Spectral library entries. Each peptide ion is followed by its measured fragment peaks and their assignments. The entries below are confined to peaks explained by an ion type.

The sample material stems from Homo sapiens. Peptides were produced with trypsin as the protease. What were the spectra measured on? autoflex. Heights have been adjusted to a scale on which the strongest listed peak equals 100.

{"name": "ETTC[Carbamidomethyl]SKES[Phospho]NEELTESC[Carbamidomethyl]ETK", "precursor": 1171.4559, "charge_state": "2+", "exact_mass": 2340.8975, "ms2": [[377.199,4,"y3"],[537.228,4,"y4"],[579.202,7,"b5"],[624.260,21,"y5"],[707.298,6,"b6"],[753.305,22,"y6"],[818.327,9,"b7-H2O"],[836.335,11,"b7"],[854.353,31,"y7"],[967.432,6,"y8"],[1005.881,4,"y16²⁺"],[1019.411,4,"b9-H3PO4"],[1117.380,4,"b9"],[1122.461,50,"precursor-H3PO4²⁺"],[1162.447,63,"precursor-H2O²⁺"],[1162.946,100,"precursor-NH3²⁺"],[1488.563,4,"b12"]]}
Confidence: 98%

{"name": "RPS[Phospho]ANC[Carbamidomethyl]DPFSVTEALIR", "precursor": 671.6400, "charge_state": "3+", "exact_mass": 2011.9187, "ms2": [[254.160,13,"b2"],[351.715,5,"y6²⁺"],[401.286,11,"y3"],[441.152,26,"b7²⁺"],[472.318,20,"y4"],[489.680,27,"b8²⁺"],[557.818,6,"y10-H2O²⁺"],[563.210,11,"b9²⁺"],[566.820,17,"y10²⁺"],[567.319,18,"y10²⁺ isotope"],[597.722,20,"b10-H2O²⁺"],[601.364,45,"y5"],[606.243,7,"b5"],[606.721,11,"b10²⁺"],[647.255,5,"b11-H2O²⁺"],[647.760,11,"b11-NH3²⁺"],[665.641,8,"precursor-H2O³⁺"],[702.409,100,"y6"],[762.796,5,"b13-NH3²⁺"],[766.273,8,"b6"],[783.315,17,"b7-H3PO4"],[801.481,58,"y7"],[881.294,77,"b7"],[888.509,84,"y8"],[1035.583,12,"y9"],[1125.411,8,"b9"],[1132.627,10,"y10"],[1194.437,9,"b10-H2O"]]}
Confidence: 99%

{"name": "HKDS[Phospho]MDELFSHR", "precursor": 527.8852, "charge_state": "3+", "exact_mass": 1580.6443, "ms2": [[312.172,10,"y2"],[399.206,12,"y3"],[413.158,16,"b7-H3PO4²⁺"],[450.212,8,"b4-H3PO4"],[452.213,10,"y7²⁺"],[495.226,15,"precursor-H3PO4³⁺"],[495.561,23,"precursor-H3PO4³⁺ isotope"],[517.734,12,"y8²⁺"],[521.883,14,"precursor-H2O³⁺"],[546.277,100,"y4"],[659.356,66,"y5"],[696.277,9,"b6-H3PO4"],[788.403,15,"y6"],[794.247,12,"b6"],[825.308,8,"b7-H3PO4"],[826.314,9,"b7-H3PO4 isotope"],[923.290,25,"b7"],[924.287,28,"b7 isotope"],[1036.392,9,"b8"]]}
Confidence: 99%

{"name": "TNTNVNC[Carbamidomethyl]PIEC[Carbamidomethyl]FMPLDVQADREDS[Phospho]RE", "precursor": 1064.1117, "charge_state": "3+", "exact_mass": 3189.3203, "ms2": [[216.097,12,"b2"],[317.144,16,"b3"],[413.177,19,"b4-H2O"],[414.163,14,"b4-NH3"],[431.186,31,"b4"],[471.159,14,"y3"],[502.261,22,"a5"],[512.243,20,"b5-H2O"],[513.232,25,"b5-NH3"],[530.255,89,"b5"],[593.228,11,"y9²⁺"],[627.273,21,"b6-NH3"],[642.761,17,"y10²⁺"],[644.298,42,"b6"],[700.274,17,"y11²⁺"],[756.355,14,"y13-H3PO4²⁺"],[786.317,12,"b7-H2O"],[787.299,32,"b7-NH3"],[804.328,56,"b7"],[805.341,100,"y13²⁺"],[870.865,26,"y14²⁺"],[992.414,26,"y24³⁺"],[1014.464,13,"b9"],[1024.416,20,"y16²⁺"],[1031.451,47,"precursor-H3PO4³⁺"],[1058.107,39,"precursor-H2O³⁺"],[1058.437,98,"precursor-NH3³⁺"],[1088.935,22,"y17²⁺"],[1145.012,19,"y19-H3PO4²⁺"],[1194.002,62,"y19²⁺"],[1274.018,33,"y20²⁺"],[1282.047,11,"y21-H3PO4²⁺"],[1331.039,56,"y21²⁺"],[1380.572,14,"y22²⁺"]]}
Confidence: 99%

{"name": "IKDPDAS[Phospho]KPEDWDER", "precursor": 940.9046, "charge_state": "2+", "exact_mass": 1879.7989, "ms2": [[242.186,10,"b2"],[304.162,38,"y2"],[357.209,12,"b3"],[399.151,8,"int(DPDA)"],[605.266,47,"y4"],[709.344,15,"b7-H3PO4"],[713.809,76,"y12-H3PO4²⁺"],[762.799,19,"y12²⁺"],[763.302,21,"y12²⁺ isotope"],[771.329,17,"y13-H3PO4²⁺"],[837.445,23,"b8-H3PO4"],[891.916,100,"precursor-H3PO4²⁺"],[935.427,7,"b8"],[946.384,55,"y7"],[1063.543,8,"b10-H3PO4"],[1143.505,10,"b10-H2O"],[1214.540,8,"y10-H3PO4"],[1215.543,8,"y10-H3PO4 isotope"]]}
Confidence: 99%